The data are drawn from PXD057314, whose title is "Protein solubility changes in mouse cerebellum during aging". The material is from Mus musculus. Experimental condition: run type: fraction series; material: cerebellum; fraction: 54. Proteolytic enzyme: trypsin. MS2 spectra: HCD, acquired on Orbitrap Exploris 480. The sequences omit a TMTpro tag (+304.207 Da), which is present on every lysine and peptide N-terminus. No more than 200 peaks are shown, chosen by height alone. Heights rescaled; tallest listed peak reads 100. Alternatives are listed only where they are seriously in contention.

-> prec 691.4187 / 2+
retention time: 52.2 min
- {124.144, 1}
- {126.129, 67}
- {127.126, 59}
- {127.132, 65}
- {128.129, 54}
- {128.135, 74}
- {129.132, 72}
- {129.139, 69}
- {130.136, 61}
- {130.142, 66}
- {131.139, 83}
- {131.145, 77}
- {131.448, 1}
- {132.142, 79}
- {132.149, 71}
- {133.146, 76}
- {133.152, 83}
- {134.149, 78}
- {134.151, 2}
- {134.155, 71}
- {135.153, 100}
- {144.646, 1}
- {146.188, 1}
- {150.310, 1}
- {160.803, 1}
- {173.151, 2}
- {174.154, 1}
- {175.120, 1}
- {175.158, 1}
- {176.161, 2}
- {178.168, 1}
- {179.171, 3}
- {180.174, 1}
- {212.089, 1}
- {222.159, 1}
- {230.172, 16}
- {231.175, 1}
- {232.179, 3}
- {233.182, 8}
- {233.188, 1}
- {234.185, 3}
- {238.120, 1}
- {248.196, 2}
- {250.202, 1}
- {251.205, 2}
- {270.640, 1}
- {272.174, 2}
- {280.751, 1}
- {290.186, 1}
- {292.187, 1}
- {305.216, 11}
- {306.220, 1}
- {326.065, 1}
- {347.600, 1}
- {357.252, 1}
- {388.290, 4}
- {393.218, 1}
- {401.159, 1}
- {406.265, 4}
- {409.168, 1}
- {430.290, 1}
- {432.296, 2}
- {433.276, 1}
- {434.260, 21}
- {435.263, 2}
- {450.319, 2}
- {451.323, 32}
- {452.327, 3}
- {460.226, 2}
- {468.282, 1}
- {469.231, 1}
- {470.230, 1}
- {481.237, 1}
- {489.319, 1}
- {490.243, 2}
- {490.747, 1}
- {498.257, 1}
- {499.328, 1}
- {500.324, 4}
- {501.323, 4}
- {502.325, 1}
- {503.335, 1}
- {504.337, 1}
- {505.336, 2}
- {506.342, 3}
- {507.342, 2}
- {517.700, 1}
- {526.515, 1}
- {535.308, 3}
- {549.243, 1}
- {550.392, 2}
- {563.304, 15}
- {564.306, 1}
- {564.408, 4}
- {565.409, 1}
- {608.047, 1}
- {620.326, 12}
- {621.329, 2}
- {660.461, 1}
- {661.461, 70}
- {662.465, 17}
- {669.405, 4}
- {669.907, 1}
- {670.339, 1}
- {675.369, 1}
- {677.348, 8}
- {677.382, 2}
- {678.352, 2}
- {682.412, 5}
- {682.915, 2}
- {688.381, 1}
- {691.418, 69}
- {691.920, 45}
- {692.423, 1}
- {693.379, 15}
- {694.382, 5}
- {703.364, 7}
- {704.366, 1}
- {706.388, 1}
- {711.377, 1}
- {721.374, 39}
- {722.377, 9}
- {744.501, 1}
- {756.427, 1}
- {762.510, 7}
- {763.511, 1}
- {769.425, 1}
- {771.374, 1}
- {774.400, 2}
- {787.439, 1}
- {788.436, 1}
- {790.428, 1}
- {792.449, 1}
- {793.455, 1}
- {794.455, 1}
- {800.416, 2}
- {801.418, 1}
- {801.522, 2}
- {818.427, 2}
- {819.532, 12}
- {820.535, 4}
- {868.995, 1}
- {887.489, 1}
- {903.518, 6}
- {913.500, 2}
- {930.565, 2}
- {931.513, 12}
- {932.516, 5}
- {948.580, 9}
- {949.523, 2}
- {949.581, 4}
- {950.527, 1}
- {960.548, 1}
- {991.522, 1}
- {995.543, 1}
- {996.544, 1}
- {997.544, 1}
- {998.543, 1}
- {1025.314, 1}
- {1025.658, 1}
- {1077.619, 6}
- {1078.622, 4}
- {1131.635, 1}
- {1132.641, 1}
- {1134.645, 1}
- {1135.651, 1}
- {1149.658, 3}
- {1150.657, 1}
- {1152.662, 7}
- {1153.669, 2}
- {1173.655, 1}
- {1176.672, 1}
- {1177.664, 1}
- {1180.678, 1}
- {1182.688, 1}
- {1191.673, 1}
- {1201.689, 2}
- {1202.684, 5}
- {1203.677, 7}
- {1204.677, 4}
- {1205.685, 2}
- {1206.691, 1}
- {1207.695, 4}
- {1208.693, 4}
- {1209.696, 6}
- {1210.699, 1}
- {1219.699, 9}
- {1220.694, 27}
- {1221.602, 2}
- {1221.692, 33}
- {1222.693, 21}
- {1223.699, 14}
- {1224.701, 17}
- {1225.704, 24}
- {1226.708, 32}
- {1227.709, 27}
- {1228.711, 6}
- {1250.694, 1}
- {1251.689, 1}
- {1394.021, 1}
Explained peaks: reporter = 126.13, reporter = 127.13, reporter = 127.13, reporter = 128.13, reporter = 128.14, reporter = 129.13, reporter = 129.14, reporter = 130.14, reporter = 130.14, reporter = 131.14, reporter = 131.15, reporter = 132.14, reporter = 132.15, reporter = 133.15, reporter = 133.15, reporter = 134.15, reporter = 134.15, reporter = 134.16, reporter = 135.15, tag ion = 305.22, tag ion iso1 = 306.22, a1+ = 406.27, b1+ = 434.26, b1+ iso1 = 435.26, y1+ = 451.32, y1+ iso1 = 452.33, a2+ = 535.31, b2+ = 563.30, b2+ iso1 = 564.31, y2+ = 564.41, y2+ iso1 = 565.41, b3+ = 620.33, b3+ iso1 = 621.33, y3+ = 661.46, y3+ iso1 = 662.47, precursor-H2O++ = 682.41, precursor-H2O++ iso1 = 682.92, precursor++ = 691.42, precursor++ iso1 = 691.92, precursor++ iso2 = 692.42, a4+ = 693.38, a4+ iso1 = 694.38, b4-H2O+ = 703.36, b4-H2O+ iso1 = 704.37, b4+ = 721.37, b4+ iso1 = 722.38, y4-H2O+ = 744.50, y4+ = 762.51, y4+ iso1 = 763.51, a5+ = 790.43, b5-H2O+ = 800.42, b5-H2O+ iso1 = 801.42, y5-H2O+ = 801.52, b5+ = 818.43, y5+ = 819.53, y5+ iso1 = 820.54, a6+ = 903.52, b6-H2O+ = 913.50, y6-H2O+ = 930.57, b6+ = 931.51, b6+ iso1 = 932.52, y6+ = 948.58, y6+ iso1 = 949.58
Assignment: EEGTPLK [firm, 99%]
Calculated mass: 1380.8110 Da
Explained intensity: 80%
Order not shown by the fragments: none